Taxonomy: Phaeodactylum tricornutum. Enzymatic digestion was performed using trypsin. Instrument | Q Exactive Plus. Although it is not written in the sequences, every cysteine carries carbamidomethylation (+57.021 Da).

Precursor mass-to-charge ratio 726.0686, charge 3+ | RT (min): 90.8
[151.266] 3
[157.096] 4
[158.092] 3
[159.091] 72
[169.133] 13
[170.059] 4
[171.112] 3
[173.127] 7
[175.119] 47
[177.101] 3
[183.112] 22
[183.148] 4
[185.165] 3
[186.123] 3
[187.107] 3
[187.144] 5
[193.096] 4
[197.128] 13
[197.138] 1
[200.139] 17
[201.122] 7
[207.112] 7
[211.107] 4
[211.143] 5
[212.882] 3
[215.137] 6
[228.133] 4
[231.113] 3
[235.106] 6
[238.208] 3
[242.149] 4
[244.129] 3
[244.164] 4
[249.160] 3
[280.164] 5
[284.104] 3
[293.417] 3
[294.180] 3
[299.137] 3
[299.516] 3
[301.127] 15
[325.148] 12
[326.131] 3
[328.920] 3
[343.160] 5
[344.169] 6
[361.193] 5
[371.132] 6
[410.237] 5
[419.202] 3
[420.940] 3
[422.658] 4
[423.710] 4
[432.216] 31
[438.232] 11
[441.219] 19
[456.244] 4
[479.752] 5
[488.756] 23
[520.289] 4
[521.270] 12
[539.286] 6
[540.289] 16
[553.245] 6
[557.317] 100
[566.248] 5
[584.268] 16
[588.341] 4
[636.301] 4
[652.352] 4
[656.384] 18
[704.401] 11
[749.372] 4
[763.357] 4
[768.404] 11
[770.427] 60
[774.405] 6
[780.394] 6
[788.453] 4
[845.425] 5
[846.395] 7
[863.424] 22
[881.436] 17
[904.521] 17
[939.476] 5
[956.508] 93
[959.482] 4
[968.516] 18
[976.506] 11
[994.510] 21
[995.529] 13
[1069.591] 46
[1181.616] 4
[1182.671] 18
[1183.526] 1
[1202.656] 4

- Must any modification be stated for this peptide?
  No modifications to list.

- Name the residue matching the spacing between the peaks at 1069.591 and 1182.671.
  Measured gap 113.080 versus residue mass 113.084: a match to leucine or isoleucine (L/I).

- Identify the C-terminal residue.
  Arginine, R.

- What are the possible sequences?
  * QVDPSGPVTILLWNVPVWR | near certain

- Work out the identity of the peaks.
    175.119 y1
  361.193 y2
  557.317 y4
  656.384 y5
  770.427 y6
  956.508 y7
  1069.591 y8
  1182.671 y9
  228.133 b2
  343.160 b3
  584.268 b6
  780.394 b8
  881.436 b9
  994.510 b10
  158.092 y1-NH3
  344.169 y2-NH3
  540.289 y4-NH3
  939.476 y7-NH3
  788.453 y13-NH3 2+
  211.107 b2-NH3
  325.148 b3-H2O
  326.131 b3-NH3
  566.248 b6-H2O
  763.357 b8-NH3
  863.424 b9-H2O
  976.506 b10-H2O
  200.139 a2
  169.133 internal PV-CO
  173.127 internal VT-CO
  183.112 internal VT-H2O
  187.144 internal TI-CO
  197.128 internal PV
  201.122 internal VT
  215.137 internal TI
  301.127 internal WN
  410.237 internal NVPV
  438.232 internal PSGPV
  159.091 immonium W

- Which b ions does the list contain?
  b2, b3, b6, b8, b9 and b10.

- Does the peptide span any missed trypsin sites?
  No missed sites.